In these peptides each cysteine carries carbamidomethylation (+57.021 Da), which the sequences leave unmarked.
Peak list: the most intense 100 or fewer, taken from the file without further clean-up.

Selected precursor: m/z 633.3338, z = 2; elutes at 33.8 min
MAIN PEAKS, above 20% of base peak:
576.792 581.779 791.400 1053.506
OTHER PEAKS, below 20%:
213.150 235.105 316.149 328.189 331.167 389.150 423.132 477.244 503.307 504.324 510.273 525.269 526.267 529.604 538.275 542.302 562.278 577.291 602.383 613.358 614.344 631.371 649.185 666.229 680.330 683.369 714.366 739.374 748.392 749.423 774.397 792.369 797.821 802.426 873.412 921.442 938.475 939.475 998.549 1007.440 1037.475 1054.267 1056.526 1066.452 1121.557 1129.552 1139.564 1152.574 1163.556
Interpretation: IVDFCQDKIK [0.99]
Molecular formula: C56H92N14O17S; Error: +3.5 ppm; Intensity explained: 46%; Bonds covered: 5 of 9; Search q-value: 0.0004; Order not fixed by the main ion series: Q6-K10
What each peak is: y5 (631.37) | y6 (791.40) | y7 (938.48) | y8 (1053.51) | y9 (1152.57) | y9++ (576.79) | b3 (328.19) | y5-H2O (613.36) | y5-NH3 (614.34) | y6-NH3 (774.40) | y7-NH3 (921.44) | internal-DFC (423.13) | y9++ isotope (577.29) | y7 isotope (939.48)

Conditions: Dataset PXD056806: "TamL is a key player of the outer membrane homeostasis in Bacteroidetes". Species sampled: Flavobacterium johnsoniae. Outer membrane or OMV proteins digested by FASP with trypsin; nanoLC (C18 Aurora 25 cm, 60 min gradient) on timsTOF Pro with DDA-PASEF. Sample conditions: medium: CYE medium. For digestion, trypsin was used. The mass spectrometer was timsTOF Pro.